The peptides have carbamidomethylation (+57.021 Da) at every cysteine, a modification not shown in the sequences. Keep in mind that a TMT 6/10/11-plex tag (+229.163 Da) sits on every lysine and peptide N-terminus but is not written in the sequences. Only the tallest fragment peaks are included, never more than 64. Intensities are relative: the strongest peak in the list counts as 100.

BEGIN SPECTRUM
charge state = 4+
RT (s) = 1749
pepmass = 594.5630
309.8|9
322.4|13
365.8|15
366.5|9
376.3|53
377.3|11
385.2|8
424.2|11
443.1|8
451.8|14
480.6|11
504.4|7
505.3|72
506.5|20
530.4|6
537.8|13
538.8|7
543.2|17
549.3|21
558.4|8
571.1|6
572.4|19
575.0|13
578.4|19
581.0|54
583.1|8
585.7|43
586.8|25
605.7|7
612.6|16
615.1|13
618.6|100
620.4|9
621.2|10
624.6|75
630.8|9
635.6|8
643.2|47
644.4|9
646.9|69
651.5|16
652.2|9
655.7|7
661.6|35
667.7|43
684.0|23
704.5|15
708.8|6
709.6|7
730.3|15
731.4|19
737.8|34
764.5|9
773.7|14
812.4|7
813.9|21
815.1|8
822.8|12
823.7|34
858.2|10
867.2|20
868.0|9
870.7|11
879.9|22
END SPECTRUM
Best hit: VNEASGDGDGEDAVVILEK
Assignment confidence: 0.99
Alternative assignments: nothing close
Modifications: only the fixed ones
Molecular formula: C95[13C]8H169N23[15N]2O38
Monoisotopic mass: 2374.2269 Da
Precursor mass error: -1.7 ppm
Matched intensity: 40%
Bond coverage: 12 of 18
Precursor neutral mass: 2374.223 Da
Stretches of unproven order: V1-E3, G6-D7, G10-E11, D12-V14
Fragment matches: 376.3 (y(1)); 377.3 (y(1) iso1); 505.3 (y(2)); 506.5 (y(2) iso1); 537.8 (b(9)^2); 558.4 (y(8)^2); 572.4 (b(3)); 618.6 (y(3)); 630.8 (b(11)^2); 643.2 (b(4)); 644.4 (b(4) iso1); 651.5 (y(10)^2); 708.8 (y(11)^2); 730.3 (b(5)); 731.4 (y(4)); 737.8 (y(12)^2); 773.7 (b(14)^2); 823.7 (y(14)^2); 867.2 (y(15)^2)

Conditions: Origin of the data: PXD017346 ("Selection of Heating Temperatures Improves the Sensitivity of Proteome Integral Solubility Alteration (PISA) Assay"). Sample: Homo sapiens. Recorded for this sample: material: cell line lysate. Proteins were cut into peptides with trypsin. Peptides were fragmented with CID and the spectra were recorded on Orbitrap Fusion. Expect fragment mass errors of up to 0.5 m/z.